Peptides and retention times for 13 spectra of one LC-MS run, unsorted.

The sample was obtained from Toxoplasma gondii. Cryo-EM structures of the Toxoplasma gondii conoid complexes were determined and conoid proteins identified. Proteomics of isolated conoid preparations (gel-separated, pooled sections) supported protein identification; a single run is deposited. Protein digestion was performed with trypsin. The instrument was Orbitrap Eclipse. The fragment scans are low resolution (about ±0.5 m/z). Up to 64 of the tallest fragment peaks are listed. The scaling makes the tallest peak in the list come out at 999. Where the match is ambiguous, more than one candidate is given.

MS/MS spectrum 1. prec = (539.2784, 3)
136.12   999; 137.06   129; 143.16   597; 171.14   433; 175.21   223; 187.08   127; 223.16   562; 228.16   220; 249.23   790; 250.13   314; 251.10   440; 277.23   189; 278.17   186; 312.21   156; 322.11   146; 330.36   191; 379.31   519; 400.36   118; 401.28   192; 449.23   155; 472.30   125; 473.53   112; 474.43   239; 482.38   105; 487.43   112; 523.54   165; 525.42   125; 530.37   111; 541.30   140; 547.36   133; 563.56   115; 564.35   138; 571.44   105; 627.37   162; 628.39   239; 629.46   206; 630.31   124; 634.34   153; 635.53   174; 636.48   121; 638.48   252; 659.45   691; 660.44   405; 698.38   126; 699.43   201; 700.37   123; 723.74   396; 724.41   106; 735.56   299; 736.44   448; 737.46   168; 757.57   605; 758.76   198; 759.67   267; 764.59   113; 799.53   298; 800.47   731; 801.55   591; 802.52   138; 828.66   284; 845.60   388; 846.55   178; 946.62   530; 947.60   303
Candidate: VAGLDDVTGEPLHHR (0.99)
Fragment annotation: 175.21 [y1] | 312.21 [y2] | 449.23 [y3] | 659.45 [y5] | 330.36 [y5++] | 845.60 [y7] | 946.62 [y8] | 523.54 [y9++] | 638.48 [y11++] | 723.74 [y13++] | 171.14 [b2] | 228.16 [b3] | 571.44 [b6] | 143.16 [a2] | 846.55 [y7 13C] | 947.60 [y8 13C]
tR = 36.2 min

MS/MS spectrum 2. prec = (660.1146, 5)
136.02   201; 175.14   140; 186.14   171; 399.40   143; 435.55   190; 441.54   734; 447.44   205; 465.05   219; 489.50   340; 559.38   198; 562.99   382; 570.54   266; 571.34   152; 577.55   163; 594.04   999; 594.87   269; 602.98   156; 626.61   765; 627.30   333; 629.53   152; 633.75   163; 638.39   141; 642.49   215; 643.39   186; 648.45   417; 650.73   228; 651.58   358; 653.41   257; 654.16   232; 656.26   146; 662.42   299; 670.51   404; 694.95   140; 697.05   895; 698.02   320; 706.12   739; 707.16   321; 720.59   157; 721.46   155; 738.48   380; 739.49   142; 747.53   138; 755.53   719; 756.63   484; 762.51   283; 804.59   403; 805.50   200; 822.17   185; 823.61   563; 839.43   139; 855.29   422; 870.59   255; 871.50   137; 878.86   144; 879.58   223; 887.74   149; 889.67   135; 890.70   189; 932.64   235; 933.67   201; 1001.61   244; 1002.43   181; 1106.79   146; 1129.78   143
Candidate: SRPELHDAAM[Oxidation]QSAIQGLSGSDGAMDPVGAHFK (0.99)
Fragment annotation: 559.38 [y5] | 755.53 [y7] | 870.59 [y8] | 1001.61 [y9] | 1129.78 [y11] | 694.95 [y14++] | 823.61 [y17++] | 887.74 [y18++] | 489.50 [b9++] | 562.99 [b10++] | 670.51 [b12++] | 706.12 [b13++] | 762.51 [b14++] | 855.29 [b16++] | 570.54 [b16+++] | 932.64 [b28+++] | 738.48 [y15++ or y7-NH3] | 871.50 [y8 13C] | 1002.43 [y9 13C]
tR = 60.2 min

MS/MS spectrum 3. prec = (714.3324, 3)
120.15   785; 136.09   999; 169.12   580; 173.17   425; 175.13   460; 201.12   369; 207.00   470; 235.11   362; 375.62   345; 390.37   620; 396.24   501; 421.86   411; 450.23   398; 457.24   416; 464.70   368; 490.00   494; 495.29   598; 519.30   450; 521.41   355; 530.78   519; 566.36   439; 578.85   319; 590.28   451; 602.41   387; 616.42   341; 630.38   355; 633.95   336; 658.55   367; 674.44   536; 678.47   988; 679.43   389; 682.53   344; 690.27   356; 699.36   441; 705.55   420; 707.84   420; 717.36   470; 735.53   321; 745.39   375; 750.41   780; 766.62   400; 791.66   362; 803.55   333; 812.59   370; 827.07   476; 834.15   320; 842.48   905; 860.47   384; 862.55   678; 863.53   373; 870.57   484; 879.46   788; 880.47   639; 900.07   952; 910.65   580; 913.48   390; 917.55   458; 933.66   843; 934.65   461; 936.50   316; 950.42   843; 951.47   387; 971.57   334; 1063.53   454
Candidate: TAAETGADLTFLAEC[Carbamidomethyl]AESQR (0.99)
Fragment annotation: 175.13 [y1] | 390.37 [y3] | 519.30 [y4] | 590.28 [y5] | 750.41 [y6] | 879.46 [y7] | 950.42 [y8] | 1063.53 [y9] | 173.17 [b2] | 602.41 [b7] | 717.36 [b8] | 120.15 [F immonium] | 951.47 [y8 13C]
tR = 77.5 min

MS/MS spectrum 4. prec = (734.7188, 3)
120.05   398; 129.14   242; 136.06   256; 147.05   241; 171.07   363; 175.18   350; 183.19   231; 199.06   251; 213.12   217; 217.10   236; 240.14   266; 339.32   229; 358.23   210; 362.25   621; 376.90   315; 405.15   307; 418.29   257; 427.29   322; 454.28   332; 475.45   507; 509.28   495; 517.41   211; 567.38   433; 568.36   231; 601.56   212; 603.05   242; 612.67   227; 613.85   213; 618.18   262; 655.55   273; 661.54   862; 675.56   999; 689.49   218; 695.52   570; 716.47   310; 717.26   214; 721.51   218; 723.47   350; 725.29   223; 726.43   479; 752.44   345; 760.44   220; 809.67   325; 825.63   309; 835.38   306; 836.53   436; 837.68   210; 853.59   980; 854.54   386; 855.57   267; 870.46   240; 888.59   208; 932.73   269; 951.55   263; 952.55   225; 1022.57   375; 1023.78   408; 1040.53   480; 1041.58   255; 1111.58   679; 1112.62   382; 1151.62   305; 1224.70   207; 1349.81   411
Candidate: RPSLLQGTPTEADDFVISQK (0.99)
Fragment annotation: 147.05 [y1] | 362.25 [y3] | 475.45 [y4] | 721.51 [y6] | 836.53 [y7] | 951.55 [y8] | 1022.57 [y9] | 1151.62 [y10] | 1349.81 [y12] | 675.56 [y12++] | 1023.78 [y19++] | 171.07 [b3++] | 454.28 [b4] | 567.38 [b5] | 695.52 [b6] | 752.44 [b7] | 376.90 [b7++] | 853.59 [b8] | 427.29 [b8++] | 517.41 [b10-H2O++] | 129.14 [a1 or y1-H2O] | 120.05 [F immonium] | 837.68 [y7 13C] | 854.54 [b8 13C]
tR = 67.7 min

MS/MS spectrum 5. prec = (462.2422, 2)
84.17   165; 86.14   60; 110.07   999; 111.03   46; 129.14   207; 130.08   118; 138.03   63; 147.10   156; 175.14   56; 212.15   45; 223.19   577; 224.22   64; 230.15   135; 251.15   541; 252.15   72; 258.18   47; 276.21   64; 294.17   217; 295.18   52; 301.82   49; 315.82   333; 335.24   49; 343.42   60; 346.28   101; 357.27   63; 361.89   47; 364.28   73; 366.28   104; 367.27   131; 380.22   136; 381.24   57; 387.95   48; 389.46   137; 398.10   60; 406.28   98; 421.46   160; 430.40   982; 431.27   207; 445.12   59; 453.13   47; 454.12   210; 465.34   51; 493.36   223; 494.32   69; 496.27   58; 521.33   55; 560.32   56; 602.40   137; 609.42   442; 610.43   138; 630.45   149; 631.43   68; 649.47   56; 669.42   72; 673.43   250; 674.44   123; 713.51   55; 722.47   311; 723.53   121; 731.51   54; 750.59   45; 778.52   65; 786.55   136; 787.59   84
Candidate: HLLEHM[Oxidation]K (0.99)
Fragment annotation: 147.10 [y1] | 294.17 [y2] | 431.27 [y3] | 560.32 [y4] | 673.43 [y5] | 786.55 [y6] | 251.15 [b2] | 364.28 [b3] | 493.36 [b4] | 630.45 [b5] | 315.82 [b5++] | 389.46 [b6++] | 129.14 [y1-H2O] | 276.21 [y2-H2O] | 346.28 [b3-H2O] | 223.19 [a2] | 465.34 [a4] | 602.40 [a5] | 86.14 [L/I immonium] | 494.32 [b4 13C] | 631.43 [b5 13C] | 674.44 [y5 13C] | 787.59 [y6 13C]
tR = 11.9 min

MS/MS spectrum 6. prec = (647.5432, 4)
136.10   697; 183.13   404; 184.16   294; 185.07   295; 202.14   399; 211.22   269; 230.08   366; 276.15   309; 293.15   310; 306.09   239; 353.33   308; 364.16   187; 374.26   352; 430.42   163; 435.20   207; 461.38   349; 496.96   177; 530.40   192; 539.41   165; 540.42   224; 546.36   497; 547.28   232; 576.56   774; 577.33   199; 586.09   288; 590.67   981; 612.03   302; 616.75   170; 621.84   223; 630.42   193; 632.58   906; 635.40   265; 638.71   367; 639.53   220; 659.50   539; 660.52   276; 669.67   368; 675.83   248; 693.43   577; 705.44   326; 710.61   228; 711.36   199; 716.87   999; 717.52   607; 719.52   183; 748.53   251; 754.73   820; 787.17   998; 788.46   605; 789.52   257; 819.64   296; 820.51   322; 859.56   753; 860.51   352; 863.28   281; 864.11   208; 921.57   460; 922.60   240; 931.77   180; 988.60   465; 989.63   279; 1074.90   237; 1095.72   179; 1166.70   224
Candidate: NDPLAAGSHSAESSPSSATDGDKETR (0.99)
Fragment annotation: 276.15 [y2] | 705.44 [y6] | 353.33 [y6++] | 820.51 [y7] | 921.57 [y8] | 461.38 [y8++] | 496.96 [y9++] | 540.42 [y10++] | 1166.70 [y11] | 632.58 [y12++] | 675.83 [y13++] | 719.52 [y14++] | 819.64 [y16++] | 931.77 [y18++] | 669.67 [y20+++] | 693.43 [y21+++] | 1074.90 [y22++] | 716.87 [y22+++] | 787.17 [y24+++] | 230.08 [b2] | 630.42 [y5-H2O] | 202.14 [a2] | 754.73 [y23+++ or b16++] | 863.28 [y17++ or b9] | 922.60 [y8 13C]
tR = 19.4 min

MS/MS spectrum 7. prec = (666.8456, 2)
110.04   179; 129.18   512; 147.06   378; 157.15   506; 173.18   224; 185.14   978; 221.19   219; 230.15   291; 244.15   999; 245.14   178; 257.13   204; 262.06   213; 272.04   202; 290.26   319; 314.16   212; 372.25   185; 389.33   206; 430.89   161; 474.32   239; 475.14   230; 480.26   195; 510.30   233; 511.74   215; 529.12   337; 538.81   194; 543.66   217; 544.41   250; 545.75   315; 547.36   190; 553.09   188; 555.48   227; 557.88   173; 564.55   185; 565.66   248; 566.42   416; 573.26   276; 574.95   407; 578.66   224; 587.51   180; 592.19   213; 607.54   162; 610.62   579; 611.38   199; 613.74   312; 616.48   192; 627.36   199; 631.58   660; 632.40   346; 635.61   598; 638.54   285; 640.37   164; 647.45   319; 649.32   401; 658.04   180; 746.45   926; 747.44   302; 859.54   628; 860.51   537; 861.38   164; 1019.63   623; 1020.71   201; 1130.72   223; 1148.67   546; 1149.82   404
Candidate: LAEC[Carbamidomethyl]LDSATKPK (0.99)
Fragment annotation: 147.06 [y1] | 244.15 [y2] | 372.25 [y3] | 544.41 [y5] | 631.58 [y6] | 746.45 [y7] | 859.54 [y8] | 1019.63 [y9] | 510.30 [y9++] | 1148.67 [y10] | 574.95 [y10++] | 610.62 [y11++] | 185.14 [b2] | 314.16 [b3] | 474.32 [b4] | 587.51 [b5] | 129.18 [y1-H2O] | 157.15 [a2] | 658.04 [parent-H2O++] | 632.40 [y6 13C] | 747.44 [y7 13C] | 1020.71 [y9 13C] | 1149.82 [y10 13C]
tR = 19.5 min

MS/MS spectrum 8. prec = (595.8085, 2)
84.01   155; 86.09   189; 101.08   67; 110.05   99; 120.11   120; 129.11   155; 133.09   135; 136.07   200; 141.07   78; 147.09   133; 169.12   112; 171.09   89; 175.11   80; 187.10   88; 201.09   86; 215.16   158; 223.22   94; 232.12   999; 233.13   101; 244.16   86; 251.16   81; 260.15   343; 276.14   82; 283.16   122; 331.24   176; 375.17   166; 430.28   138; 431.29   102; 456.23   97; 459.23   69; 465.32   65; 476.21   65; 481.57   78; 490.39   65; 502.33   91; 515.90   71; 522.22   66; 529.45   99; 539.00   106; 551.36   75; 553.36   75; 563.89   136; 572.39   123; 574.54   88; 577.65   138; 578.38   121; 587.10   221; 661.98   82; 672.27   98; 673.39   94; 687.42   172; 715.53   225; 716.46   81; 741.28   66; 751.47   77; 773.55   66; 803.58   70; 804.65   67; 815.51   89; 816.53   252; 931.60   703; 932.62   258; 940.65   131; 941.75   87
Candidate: C[Carbamidomethyl]VDTGEVVAIK (0.99)
Fragment annotation: 147.09 [y1] | 331.24 [y3] | 430.28 [y4] | 529.45 [y5] | 715.53 [y7] | 816.53 [y8] | 931.60 [y9] | 515.90 [y10++] | 375.17 [b3] | 476.21 [b4] | 129.11 [y1-H2O] | 459.23 [b4-NH3] | 133.09 [a1] | 232.12 [a2] | 260.15 [b2 or y2] | 587.10 [parent-H2O++] | 86.09 [L/I immonium] | 716.46 [y7 13C] | 932.62 [y9 13C]
tR = 39.3 min

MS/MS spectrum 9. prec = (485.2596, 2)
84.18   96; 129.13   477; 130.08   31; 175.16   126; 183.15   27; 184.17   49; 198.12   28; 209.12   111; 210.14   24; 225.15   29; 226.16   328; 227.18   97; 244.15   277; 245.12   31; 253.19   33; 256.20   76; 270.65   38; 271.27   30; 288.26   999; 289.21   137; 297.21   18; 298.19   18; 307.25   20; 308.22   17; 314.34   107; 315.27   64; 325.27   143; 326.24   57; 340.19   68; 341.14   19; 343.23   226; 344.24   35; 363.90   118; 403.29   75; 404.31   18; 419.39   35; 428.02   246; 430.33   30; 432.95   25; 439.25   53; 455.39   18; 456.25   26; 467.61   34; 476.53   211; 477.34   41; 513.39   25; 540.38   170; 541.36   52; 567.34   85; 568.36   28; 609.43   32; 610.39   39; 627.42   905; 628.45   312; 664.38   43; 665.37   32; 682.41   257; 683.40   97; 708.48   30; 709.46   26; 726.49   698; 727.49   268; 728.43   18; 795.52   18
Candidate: DKVSHDIR (0.99)
Fragment annotation: 175.16 [y1] | 288.26 [y2] | 403.29 [y3] | 540.38 [y4] | 627.42 [y5] | 314.34 [y5++] | 726.49 [y6] | 363.90 [y6++] | 428.02 [y7++] | 244.15 [b2] | 343.23 [b3] | 430.33 [b4] | 567.34 [b5] | 682.41 [b6] | 795.52 [b7] | 271.27 [y2-NH3] | 609.43 [y5-H2O] | 610.39 [y5-NH3] | 708.48 [y6-H2O] | 226.16 [b2-H2O] | 325.27 [b3-H2O] | 664.38 [b6-H2O] | 476.53 [parent-H2O++] | 404.31 [y3 13C] | 541.36 [y4 13C] | 568.36 [b5 13C] | 628.45 [y5 13C] | 683.40 [b6 13C] | 727.49 [y6 13C]
tR = 11.6 min

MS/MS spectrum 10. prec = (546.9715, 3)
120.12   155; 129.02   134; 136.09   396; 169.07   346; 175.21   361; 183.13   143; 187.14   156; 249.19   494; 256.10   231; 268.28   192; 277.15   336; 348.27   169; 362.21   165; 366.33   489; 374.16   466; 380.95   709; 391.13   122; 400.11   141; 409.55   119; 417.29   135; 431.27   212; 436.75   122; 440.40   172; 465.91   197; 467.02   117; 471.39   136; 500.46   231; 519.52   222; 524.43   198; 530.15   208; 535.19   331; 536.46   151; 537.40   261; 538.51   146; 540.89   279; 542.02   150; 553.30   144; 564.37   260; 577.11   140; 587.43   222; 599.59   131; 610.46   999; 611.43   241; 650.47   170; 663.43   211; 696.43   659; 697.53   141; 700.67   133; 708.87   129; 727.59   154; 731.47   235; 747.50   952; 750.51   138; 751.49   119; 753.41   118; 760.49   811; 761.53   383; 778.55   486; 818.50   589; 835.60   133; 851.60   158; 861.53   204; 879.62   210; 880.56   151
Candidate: RVPISGPATPVLM[Oxidation]ER (0.99)
Fragment annotation: 175.21 [y1] | 564.37 [y4] | 663.43 [y5] | 760.49 [y6] | 861.53 [y7] | 587.43 [y11++] | 277.15 [b5++] | 610.46 [b6] | 778.55 [b8] | 879.62 [b9] | 440.40 [b9++] | 380.95 [y6++ or b8-H2O++] | 611.43 [b6 13C] | 761.53 [y6 13C] | 880.56 [b9 13C]
tR = 44.7 min

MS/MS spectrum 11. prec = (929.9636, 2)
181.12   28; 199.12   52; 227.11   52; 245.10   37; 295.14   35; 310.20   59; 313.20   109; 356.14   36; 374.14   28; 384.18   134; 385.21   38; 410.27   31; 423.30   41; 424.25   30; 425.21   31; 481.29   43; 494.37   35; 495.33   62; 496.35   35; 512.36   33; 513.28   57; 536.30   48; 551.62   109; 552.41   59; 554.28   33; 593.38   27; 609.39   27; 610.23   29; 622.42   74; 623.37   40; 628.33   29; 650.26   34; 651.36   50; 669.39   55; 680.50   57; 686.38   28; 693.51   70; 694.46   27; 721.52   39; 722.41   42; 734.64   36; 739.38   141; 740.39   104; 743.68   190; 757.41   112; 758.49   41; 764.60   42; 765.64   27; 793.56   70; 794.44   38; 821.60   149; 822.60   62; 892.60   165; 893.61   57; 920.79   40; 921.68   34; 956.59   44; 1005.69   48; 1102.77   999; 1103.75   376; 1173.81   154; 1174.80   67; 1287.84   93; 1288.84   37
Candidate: EDEPTNAPIAGAAAGALYK (0.99)
Fragment annotation: 310.20 [y2] | 423.30 [y3] | 494.37 [y4] | 551.62 [y5] | 622.42 [y6] | 693.51 [y7] | 764.60 [y8] | 821.60 [y9] | 892.60 [y10] | 1005.69 [y11] | 1102.77 [y12] | 1173.81 [y13] | 1287.84 [y14] | 743.68 [y16++] | 245.10 [b2] | 374.14 [b3] | 686.38 [b6] | 757.41 [b7] | 227.11 [b2-H2O] | 356.14 [b3-H2O] | 554.28 [b5-H2O] | 669.39 [b6-NH3] | 739.38 [b7-H2O] | 623.37 [y6 13C] | 694.46 [y7 13C] | 758.49 [b7 13C] | 765.64 [y8 13C] | 822.60 [y9 13C] | 893.61 [y10 13C] | 1103.75 [y12 13C] | 1174.80 [y13 13C] | 1288.84 [y14 13C]
tR = 62.7 min

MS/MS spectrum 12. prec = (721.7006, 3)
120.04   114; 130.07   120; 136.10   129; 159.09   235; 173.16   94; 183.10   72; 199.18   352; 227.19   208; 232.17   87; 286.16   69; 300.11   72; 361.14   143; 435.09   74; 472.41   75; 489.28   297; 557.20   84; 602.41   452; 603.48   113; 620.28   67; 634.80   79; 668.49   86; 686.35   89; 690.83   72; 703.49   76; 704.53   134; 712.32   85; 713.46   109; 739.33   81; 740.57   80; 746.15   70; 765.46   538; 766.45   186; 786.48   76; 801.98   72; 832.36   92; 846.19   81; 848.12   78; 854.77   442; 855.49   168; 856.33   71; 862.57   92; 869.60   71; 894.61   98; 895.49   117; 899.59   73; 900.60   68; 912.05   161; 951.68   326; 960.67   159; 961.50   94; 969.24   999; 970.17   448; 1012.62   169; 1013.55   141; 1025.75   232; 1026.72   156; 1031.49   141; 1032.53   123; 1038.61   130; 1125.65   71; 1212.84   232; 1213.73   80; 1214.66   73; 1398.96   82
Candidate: LLNDTRPSDISWYLQEGR (0.99)
Fragment annotation: 232.17 [y2] | 361.14 [y3] | 489.28 [y4] | 602.41 [y5] | 765.46 [y6] | 951.68 [y7] | 1038.61 [y8] | 854.77 [y14++] | 912.05 [y15++] | 969.24 [y16++] | 1025.75 [y17++] | 227.19 [b2] | 713.46 [b6] | 1012.62 [b9] | 1125.65 [b10] | 1212.84 [b11] | 472.41 [y4-NH3] | 668.49 [y11-H2O++] | 690.83 [b12-H2O++] | 199.18 [a2] | 869.60 [a8] | 136.10 [Y immonium] | 159.09 [W immonium] | 603.48 [y5 13C] | 766.45 [y6 13C] | 1213.73 [b11 13C]
tR = 74.2 min

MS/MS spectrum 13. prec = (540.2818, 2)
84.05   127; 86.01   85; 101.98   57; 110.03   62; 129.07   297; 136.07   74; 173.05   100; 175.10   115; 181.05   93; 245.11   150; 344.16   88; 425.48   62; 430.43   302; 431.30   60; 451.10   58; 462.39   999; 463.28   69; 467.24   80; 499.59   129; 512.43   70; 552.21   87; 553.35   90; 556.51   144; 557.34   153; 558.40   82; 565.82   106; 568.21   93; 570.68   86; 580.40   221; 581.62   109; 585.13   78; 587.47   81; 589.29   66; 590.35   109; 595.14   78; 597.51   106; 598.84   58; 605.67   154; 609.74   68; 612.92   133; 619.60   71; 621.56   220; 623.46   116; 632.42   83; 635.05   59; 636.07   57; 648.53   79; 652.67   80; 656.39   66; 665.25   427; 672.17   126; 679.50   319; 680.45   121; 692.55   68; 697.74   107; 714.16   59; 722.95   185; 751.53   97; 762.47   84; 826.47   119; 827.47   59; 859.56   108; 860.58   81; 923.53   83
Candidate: GVPM[Oxidation]VIYER (0.99)
Fragment annotation: 175.10 [y1] | 467.24 [y3] | 580.40 [y4] | 679.50 [y5] | 826.47 [y6] | 923.53 [y7] | 462.39 [y7++] | 129.07 [a2] | 86.01 [L/I immonium] | 136.07 [Y immonium] | 680.45 [y5 13C] | 827.47 [y6 13C]
tR = 40.8 min